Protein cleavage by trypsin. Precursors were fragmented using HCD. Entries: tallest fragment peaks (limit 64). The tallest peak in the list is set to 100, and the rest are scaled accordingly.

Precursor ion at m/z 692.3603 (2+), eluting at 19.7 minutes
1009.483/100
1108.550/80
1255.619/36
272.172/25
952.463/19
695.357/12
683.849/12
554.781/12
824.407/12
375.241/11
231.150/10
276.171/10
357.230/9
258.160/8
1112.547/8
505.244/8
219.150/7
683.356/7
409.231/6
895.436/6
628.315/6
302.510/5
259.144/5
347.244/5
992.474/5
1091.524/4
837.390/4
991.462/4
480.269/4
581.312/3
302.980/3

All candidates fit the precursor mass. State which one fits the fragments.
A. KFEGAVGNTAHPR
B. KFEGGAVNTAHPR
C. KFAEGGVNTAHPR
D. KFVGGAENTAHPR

(D)

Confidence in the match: confident
Ion assignments:
y10+: 1009.483
y11+: 1108.550
y12+: 1255.619
y2+: 272.172
y9+: 952.463
y6+: 695.357
parent-NH3++: 683.849
y11++: 554.781
y7+: 824.407
b3+: 375.241
b2+: 276.171
b3-H2O+: 357.230
b2-H2O+: 258.160
b11+: 1112.547
y10++: 505.244
parent-H2O++: 683.356
y3+: 409.231
y8+: 895.436
y12++: 628.315
b2-NH3+: 259.144
a3+: 347.244
y11-NH3+: 1091.524
y10-H2O+: 991.462
y4+: 480.269
y5+: 581.312